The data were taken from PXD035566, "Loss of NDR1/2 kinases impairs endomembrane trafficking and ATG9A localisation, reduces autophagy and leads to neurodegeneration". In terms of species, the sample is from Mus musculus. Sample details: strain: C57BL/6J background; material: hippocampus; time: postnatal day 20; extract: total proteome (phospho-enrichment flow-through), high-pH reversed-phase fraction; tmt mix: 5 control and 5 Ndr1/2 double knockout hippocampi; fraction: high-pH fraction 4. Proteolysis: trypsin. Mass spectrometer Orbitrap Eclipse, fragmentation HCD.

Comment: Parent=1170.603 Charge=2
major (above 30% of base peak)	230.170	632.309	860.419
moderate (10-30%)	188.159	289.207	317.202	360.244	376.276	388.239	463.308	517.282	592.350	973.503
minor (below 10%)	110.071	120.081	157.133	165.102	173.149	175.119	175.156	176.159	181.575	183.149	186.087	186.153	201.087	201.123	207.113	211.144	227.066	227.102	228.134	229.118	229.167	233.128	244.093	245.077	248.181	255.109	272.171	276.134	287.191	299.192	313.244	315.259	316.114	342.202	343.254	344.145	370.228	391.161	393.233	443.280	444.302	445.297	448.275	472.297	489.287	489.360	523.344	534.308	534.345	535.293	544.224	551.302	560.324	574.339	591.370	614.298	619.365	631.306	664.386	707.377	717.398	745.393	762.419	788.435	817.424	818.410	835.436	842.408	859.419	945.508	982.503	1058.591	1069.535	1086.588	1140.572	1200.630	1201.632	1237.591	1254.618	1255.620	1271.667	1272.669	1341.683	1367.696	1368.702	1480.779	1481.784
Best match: [TMT6plex]-SAEDLDLLNASFQDESK[TMT6plex] 99%
Elemental formula: C95[13C]8H164N22[15N]2O37
Bond coverage: 16 of 16
From protein: Synaptojanin-1 (Synj1, Q8CHC4)
Species: Mus musculus
Measured neutral mass: 2339.191 Da
Residues whose order the peaks leave open: none
Identified fragments: 230.170 tag ion, 860.419 b6, 632.309 b4, 376.276 y1, 317.202 b1, 463.308 y2, 592.350 y3, 973.503 b7, 517.282 b3, 388.239 b2, 360.244 a2, 289.207 a1, 489.287 a3, 707.377 y4, 745.393 b5, 574.339 y3-H2O, 1086.588 b8, 1201.632 b9+i, 1069.535 y7, 842.408 b6-H2O, 1200.630 b9, 835.436 y5, 982.503 y6, 120.081 imm. F, 229.118 int DL, 945.508 a7, 201.123 int DL-CO, 1255.620 y9+i, 1254.618 y9, 316.114 int AED, 1140.572 y8, 344.145 int DLD, 717.398 a5, 614.298 b4-H2O, 244.093 int QD, 1272.669 b10+i, 818.410 y5-NH3, 186.087 int NA, 1481.784 y11+i, 228.134 int LN, 1368.702 y10+i, 817.424 y5-H2O, 1058.591 a8, 276.134 int FQ, 370.228 b2-H2O, 342.202 int LDL, 245.077 int ED, 201.087 int AE, 1271.667 b10, 1237.591 y9-NH3, 445.297 y2-H2O, 227.066 int ED-H2O, 391.161 int FQD, 1480.779 y11, 1367.696 y10, 1341.683 b11-NH3